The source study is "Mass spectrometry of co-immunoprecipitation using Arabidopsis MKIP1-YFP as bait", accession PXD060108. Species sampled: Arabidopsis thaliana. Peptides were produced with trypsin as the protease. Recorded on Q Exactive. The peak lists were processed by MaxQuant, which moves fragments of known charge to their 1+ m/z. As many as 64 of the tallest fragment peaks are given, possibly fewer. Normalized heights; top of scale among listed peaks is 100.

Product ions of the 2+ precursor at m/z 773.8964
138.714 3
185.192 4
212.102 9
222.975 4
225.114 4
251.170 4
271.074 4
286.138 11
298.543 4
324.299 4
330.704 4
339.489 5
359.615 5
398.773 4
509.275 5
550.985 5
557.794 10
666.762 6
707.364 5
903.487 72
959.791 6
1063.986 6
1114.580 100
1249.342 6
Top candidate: VADFPNPVASSISSR
Match confidence: fairly confident
Mods: none
Molecular formula: C67H107N19O23
Calculated mass: 1545.7787 Da
Mass error: -0.3 ppm
Explained intensity: 72%
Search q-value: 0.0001
Neutral mass: 1545.778 Da
Peak annotations: 1114.580 = y11+, 903.487 = y9+, 286.138 = b3+, 557.794 = y11++, 212.102 = int PN, 707.364 = y7+